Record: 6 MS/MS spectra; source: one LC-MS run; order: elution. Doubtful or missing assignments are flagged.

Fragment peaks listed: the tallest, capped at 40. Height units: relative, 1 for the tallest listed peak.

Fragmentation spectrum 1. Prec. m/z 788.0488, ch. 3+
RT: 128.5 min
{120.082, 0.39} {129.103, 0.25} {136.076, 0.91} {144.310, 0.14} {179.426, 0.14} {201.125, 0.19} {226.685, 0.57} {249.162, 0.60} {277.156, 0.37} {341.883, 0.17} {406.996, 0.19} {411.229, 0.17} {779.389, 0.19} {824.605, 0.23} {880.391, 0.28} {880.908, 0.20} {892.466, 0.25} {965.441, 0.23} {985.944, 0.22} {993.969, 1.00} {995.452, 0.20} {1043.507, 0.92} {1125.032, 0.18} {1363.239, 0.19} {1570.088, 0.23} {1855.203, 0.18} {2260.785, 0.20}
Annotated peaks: 120.082 imm. F, 136.076 imm. Y, 201.125 int(LS), 249.162 a2, 277.156 b2, 779.389 y6, 880.391 y15^2, 892.466 y7, 965.441 y17^2, 993.969 y18^2, 1043.507 y19^2, 1125.032 y20^2
ID: LYVGGLSQDISEADLQNQFSR and a sodium ion in place of a proton (+21.982 Da), position not fixed by the fragments (toss-up)

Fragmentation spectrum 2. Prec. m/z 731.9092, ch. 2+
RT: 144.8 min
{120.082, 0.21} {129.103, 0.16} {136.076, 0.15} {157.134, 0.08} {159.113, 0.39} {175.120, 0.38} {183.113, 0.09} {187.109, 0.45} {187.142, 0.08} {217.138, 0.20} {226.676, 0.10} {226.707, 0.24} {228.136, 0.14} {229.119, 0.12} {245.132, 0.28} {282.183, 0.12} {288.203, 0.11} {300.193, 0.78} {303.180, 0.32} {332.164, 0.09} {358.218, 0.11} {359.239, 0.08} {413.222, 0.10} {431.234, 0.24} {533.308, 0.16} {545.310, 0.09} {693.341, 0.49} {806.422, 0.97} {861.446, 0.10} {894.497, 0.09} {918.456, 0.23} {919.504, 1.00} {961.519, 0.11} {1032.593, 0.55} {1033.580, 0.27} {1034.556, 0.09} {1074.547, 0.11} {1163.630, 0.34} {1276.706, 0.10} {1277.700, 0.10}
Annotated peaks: 159.113 a2, 187.109 b2, 217.138 int(LM-CO), 245.132 int(LM), 282.183 b3-H2O, 288.203 y2, 300.193 b3, 358.218 int(LML), 359.239 y3, 413.222 b4-H2O, 431.234 b4, 533.308 y5, 693.341 y6, 806.422 y7, 919.504 y8, 1032.593 y9, 1163.630 y10, 1276.706 y11, 1277.700 y11 M+1
ID: SVLMLIIC(cam)SSAVR(me) (long shot)

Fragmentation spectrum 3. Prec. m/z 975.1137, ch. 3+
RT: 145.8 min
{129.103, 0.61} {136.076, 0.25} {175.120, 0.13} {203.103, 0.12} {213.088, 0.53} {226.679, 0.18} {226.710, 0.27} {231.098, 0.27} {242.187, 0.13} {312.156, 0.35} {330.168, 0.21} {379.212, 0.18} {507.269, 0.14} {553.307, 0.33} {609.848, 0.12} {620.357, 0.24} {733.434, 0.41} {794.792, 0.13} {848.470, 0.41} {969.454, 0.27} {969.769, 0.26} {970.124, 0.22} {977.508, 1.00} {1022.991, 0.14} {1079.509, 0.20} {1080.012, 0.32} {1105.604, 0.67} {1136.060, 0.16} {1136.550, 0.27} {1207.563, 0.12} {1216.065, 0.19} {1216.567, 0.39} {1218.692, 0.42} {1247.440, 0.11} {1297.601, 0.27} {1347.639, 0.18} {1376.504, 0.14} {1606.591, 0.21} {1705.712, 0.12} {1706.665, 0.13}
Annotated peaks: 136.076 imm. Y, 175.120 y1, 203.103 a2, 213.088 b2-H2O, 231.098 b2, 242.187 int(LK), 312.156 b3-H2O, 330.168 b3, 379.212 y3, 507.269 y4, 553.307 y9^2, 609.848 y10^2, 620.357 y5, 733.434 y6, 848.470 y7, 969.454 parent-NH3^3, 977.508 y8, 1079.509 y18^2, 1080.012 y18^2 M+1, 1105.604 y9, 1136.060 y19^2, 1207.563 y20-NH3^2, 1216.065 y20^2, 1216.567 y20^2 M+1, 1218.692 y10, 1247.440 b10, 1297.601 y21^2, 1376.504 b11, 1606.591 b13
ID: ETVYC(cam)LNDDDETEVLKEDIIQGFR plus a sodium ion in place of a proton (+21.982 Da), site not determined (very likely)

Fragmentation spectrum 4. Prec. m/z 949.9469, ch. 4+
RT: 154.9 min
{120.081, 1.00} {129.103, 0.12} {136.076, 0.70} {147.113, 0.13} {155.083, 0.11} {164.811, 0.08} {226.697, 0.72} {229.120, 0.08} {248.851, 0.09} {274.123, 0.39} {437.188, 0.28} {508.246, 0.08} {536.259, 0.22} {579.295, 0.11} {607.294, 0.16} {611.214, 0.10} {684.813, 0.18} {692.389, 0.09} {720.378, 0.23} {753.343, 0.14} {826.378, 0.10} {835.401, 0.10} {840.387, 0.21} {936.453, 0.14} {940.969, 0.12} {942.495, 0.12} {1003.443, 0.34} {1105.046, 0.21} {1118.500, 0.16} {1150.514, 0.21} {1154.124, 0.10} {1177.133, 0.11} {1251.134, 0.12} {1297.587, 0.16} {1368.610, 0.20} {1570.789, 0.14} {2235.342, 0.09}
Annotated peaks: 120.081 imm. F, 129.103 y1-H2O, 136.076 imm. Y, 147.113 y1, 753.343 y6, 840.387 y7, 1003.443 y8, 1150.514 y9, 1297.587 y10
ID: VSNFLLSHEYLNM(ox)DKVPGFYQFFYSSDFEQK selected as M+1 (long shot) or VSNFLLSHEYLN(deam)M(ox)DKVPGFYQFFYSSDFEQK (long shot) or VSN(deam)FLLSHEYLNM(ox)DKVPGFYQFFYSSDFEQK (long shot) or VSNFLLSHEYLNMDKVP(ox)GFYQFFYSSDFEQK selected as M+1 (long shot)

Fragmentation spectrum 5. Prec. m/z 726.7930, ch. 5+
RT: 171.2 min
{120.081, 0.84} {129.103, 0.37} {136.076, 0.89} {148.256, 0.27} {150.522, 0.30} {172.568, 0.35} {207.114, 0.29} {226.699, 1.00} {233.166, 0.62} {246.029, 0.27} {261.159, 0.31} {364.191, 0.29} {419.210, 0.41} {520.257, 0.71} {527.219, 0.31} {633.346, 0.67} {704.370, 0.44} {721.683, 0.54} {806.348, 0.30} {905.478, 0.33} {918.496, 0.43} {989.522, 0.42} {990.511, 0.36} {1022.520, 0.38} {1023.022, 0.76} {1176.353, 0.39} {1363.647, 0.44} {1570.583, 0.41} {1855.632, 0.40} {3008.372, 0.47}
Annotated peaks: 120.081 imm. F, 136.076 imm. Y, 233.166 a2, 261.159 b2, 419.210 y3, 520.257 y4, 633.346 y5, 704.370 y6, 1022.520 y18^2, 1023.022 y18^2 M+1
ID: FLPPAQVTVVGSYLLGTC(cam)IRPDINVDVALTM(ox)PR selected as M+1 (toss-up)

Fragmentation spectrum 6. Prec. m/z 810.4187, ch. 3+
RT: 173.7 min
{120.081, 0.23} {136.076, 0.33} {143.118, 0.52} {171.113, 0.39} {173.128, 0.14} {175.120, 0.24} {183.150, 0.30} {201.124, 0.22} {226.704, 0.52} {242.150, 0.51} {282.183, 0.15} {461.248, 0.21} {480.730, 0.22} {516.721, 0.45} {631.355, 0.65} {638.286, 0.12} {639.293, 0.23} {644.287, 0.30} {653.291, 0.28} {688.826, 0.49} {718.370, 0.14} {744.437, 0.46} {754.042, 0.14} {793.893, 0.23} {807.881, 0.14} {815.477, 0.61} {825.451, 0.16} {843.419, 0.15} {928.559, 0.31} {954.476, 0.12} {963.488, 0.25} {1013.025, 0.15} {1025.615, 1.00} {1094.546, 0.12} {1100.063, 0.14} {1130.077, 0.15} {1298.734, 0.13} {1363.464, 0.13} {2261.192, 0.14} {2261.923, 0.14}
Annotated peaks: 120.081 imm. F, 136.076 imm. Y, 143.118 a2, 171.113 b2, 175.120 y1, 242.150 b3, 282.183 int(PLA), 461.248 y4, 631.355 y6, 744.437 y7, 815.477 y8, 928.559 y9, 954.476 y18-H2O^2, 963.488 y18^2, 1013.025 y19^2, 1025.615 y10, 1094.546 y20^2, 1130.077 y21^2, 1298.734 y13
ID: GIAYVEFVDVSSVPLAIGLTGQR and a potassium ion in place of a proton (+37.956 Da), position not fixed by the fragments (very likely)

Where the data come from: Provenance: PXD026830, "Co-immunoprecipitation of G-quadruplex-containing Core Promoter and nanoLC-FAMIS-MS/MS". Origin (species): Homo sapiens. The study asks how G-quadruplex structures in core promoter DNA influence transcription by identifying nuclear proteins that bind a biotin-labeled G4-forming core promoter DNA. Pull-downs with HEK293T nuclear extract were done with or without the G4-stabilizing ligand TMPyP4 (20 µM). Conditions of this sample: strain: HEK293T; material: nuclear extract; extract: pull-down with biotinylated G4-containing core promoter DNA; treatment: TMPyP4; dose: 20 µM. The peptides result from digestion with trypsin. Instrument = Orbitrap Exploris 480; fragmentation = HCD.